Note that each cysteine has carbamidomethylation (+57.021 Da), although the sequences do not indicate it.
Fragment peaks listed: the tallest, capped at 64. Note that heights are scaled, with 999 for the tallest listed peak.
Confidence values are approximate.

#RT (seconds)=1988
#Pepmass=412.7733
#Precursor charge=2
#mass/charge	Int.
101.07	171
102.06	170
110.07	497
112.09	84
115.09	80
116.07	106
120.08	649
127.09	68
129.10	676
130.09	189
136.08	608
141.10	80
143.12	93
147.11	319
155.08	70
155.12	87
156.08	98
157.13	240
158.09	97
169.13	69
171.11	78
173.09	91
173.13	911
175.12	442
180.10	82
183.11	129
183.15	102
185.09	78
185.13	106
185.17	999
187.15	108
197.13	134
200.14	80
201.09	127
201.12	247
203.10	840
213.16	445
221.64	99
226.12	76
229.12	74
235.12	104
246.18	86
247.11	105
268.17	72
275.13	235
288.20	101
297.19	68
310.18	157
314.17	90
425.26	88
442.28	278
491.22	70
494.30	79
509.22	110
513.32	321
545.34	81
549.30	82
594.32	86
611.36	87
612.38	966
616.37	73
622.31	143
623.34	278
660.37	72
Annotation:
112.09  immonium R-NH3
158.09  y1-NH3
175.12  y1
185.17  a2
213.16  b2
221.64  y4++
268.17  internal VAP
425.26  y4-NH3
442.28  y4
513.32  y5
612.38  y6
ID: VIVAPVAR [confident]
Chemical formula: C38H69N11O9 | Theoretical neutral mass: 823.5280 Da | Error: +4.9 ppm | Share of listed intensity explained: 29% | Bonds covered: 4 of 7 | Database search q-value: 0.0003 | Stretches of unproven order: V1-I2, P5-A7

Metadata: For digestion, trypsin was used. Setup: Q Exactive, HCD.